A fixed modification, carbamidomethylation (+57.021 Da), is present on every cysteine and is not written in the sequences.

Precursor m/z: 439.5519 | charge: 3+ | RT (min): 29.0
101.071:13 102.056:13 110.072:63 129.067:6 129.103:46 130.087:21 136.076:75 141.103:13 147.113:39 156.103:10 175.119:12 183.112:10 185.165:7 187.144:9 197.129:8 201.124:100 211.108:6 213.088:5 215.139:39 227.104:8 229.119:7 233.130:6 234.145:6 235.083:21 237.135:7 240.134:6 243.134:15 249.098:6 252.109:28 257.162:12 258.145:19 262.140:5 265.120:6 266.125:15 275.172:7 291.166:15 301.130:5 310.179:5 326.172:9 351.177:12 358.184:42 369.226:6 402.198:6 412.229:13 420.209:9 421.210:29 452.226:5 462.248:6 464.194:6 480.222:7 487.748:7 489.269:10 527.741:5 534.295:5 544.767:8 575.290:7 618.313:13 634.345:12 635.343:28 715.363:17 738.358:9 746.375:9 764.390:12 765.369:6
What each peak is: y1 147.113, y2 275.172, y3 412.229, y4 575.290, y5 738.358, y7++ 487.748, y8++ 544.767, b2 229.119, b4 480.222, y1-H2O 129.103, y1-NH3 130.087, y2-H2O 257.162, y2-NH3 258.145, b2-H2O 211.108, a2 201.124, a4 452.226, internal-NHV 351.177, internal-YYH 464.194, immonium Q 101.071, immonium H 110.072, immonium Y 136.076
Hits:
1. DINHVYYHQK (0.99)
Modifications: none
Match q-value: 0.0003
Protein: ABC-type antigen peptide transporter (haf-2, O02086)
Position in protein: 594-603
Species: Caenorhabditis elegans
Observed mass: 1315.634 Da

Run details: The study covers Caenorhabditis elegans and Homo sapiens. enzyme=trypsin. The instrument in this experiment was Q Exactive HF; ions were fragmented by HCD.